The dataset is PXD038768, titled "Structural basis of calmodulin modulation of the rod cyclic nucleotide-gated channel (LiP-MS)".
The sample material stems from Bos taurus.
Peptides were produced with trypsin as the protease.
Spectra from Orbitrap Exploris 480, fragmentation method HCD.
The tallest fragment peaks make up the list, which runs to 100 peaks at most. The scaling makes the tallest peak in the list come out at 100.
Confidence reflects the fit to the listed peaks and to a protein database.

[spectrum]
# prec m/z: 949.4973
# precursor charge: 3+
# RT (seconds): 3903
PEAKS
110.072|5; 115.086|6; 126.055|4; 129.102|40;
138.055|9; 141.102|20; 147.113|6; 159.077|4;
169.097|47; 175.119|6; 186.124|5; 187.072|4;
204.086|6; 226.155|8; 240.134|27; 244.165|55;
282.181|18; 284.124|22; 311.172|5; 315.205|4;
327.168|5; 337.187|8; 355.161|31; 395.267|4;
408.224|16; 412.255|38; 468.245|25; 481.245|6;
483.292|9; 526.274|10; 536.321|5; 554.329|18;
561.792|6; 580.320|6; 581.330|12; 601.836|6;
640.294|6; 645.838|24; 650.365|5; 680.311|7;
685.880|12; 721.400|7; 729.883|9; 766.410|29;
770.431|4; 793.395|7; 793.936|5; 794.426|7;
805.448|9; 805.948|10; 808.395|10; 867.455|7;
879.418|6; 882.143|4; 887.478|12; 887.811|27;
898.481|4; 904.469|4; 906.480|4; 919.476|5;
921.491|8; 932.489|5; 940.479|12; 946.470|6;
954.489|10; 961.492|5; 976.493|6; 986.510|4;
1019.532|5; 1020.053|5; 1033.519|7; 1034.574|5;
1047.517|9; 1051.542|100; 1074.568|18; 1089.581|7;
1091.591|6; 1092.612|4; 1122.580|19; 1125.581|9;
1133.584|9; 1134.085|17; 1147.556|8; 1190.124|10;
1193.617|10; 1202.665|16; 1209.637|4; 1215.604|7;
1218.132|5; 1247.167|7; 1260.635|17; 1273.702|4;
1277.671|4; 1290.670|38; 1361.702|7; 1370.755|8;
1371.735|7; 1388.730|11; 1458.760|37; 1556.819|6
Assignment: ADPALLNNHSNLKPAPAAPSTPDAAPAPK [firm]
Mods: none | Calculated monoisotopic mass: 2845.4723 Da | Explained intensity: 72% | Bonds covered: 24 of 28 | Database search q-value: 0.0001 | Order not fixed by the main ion series: A1-D2, S10-N11, P22-D23
Fragment annotation: y(1)+ = 147.113 | y(2)+ = 244.165 | y(3)+ = 315.205 | y(4)+ = 412.255 | y(5)+ = 483.292 | y(6)+ = 554.329 | y(8)+ = 766.410 | y(9)+ = 867.455 | y(10)+ = 954.489 | y(11)+ = 1051.542 | y(11)++ = 526.274 | y(12)+ = 1122.580 | y(12)++ = 561.792 | y(13)+ = 1193.617 | y(14)+ = 1290.670 | y(14)++ = 645.838 | y(15)+ = 1361.702 | y(16)+ = 1458.760 | y(16)++ = 729.883 | y(17)++ = 793.936 | y(21)++ = 1019.532 | y(23)++ = 1133.584 | y(24)++ = 1190.124 | y(27)+++ = 887.478 | b(2)+ = 187.072 | b(3)+ = 284.124 | b(4)+ = 355.161 | b(5)+ = 468.245 | b(6)+ = 581.330 | b(9)+ = 946.470 | b(11)+ = 1147.556 | b(12)+ = 1260.635 | b(13)+ = 1388.730 | b(15)+ = 1556.819 | b(18)++ = 898.481 | y(1)-H2O+ = 129.102 | y(2)-H2O+ = 226.155 | a(2)+ = 159.077 | a(4)+ = 327.168 | int. PA-CO = 141.102 | int. PA = 169.097 | int. APA = 240.134 | int. PAL = 282.181 | int. APAA = 311.172 | int. PAPA = 337.187 | int. PALL = 395.267 | int. PAPAA = 408.224 | H immonium = 110.072 | y(27)+++ 13C = 887.811 | y(23)++ 13C = 1134.085